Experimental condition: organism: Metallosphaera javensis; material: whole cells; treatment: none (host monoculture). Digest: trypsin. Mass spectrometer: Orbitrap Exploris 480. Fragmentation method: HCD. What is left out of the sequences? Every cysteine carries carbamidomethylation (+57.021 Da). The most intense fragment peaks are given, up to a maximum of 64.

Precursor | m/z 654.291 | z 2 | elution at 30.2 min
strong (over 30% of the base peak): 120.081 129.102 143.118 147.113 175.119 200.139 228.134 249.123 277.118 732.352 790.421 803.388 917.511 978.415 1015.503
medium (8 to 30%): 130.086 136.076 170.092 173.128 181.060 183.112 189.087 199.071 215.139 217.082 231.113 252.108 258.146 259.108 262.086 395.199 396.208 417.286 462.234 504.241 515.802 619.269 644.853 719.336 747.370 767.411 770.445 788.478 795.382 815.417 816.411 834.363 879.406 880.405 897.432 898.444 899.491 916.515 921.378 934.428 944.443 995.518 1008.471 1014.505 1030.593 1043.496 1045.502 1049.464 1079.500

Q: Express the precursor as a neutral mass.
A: First m/z − 1.00728, then × 2: 1306.567 Da.

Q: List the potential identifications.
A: {"ESIGSDEQWEK": "near certain, 99%"}

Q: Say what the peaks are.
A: 147.11 [y1], 462.23 [y3], 719.34 [y5], 834.36 [y6], 978.42 [y8], 217.08 [b2], 129.10 [y1-H2O], 130.09 [y1-NH3], 258.15 [y2-H2O], 199.07 [b2-H2O], 189.09 [a2]

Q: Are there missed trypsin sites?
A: Zero.